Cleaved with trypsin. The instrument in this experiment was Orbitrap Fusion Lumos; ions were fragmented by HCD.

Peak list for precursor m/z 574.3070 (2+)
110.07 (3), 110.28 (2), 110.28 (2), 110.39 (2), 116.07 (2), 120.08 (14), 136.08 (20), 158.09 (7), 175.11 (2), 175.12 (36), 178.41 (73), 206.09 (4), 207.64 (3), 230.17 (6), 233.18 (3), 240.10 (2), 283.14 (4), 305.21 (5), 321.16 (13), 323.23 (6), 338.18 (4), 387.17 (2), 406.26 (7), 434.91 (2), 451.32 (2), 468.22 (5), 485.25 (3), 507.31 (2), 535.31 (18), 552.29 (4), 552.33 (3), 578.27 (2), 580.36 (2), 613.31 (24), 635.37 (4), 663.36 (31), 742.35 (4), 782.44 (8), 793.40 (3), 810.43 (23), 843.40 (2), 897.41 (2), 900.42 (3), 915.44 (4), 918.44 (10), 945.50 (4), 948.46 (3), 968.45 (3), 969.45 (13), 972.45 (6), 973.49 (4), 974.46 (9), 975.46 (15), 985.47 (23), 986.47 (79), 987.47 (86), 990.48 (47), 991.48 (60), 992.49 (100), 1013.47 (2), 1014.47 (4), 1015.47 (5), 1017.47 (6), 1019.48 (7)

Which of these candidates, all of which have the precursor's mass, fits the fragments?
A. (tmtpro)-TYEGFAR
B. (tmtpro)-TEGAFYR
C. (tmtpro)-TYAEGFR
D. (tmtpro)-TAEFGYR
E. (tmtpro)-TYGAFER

(B)

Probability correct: 95%
Interpreted peaks: y1 at 175.12 | b4 at 663.36 | y5 at 613.31 | b5 at 810.43 | immonium Y at 136.08 | b2 at 535.31 | immonium F at 120.08 | y2-17 at 321.16 | a5 at 782.44 | b1 at 406.26 | y1-17 at 158.09 | cleaved tag at 305.21 | y3-17 at 468.22 | b6 at 973.49 | y6 at 742.35 | y2 at 338.18 | a6 at 945.50 | a4 at 635.37 | y3 at 485.25 | a2 at 507.31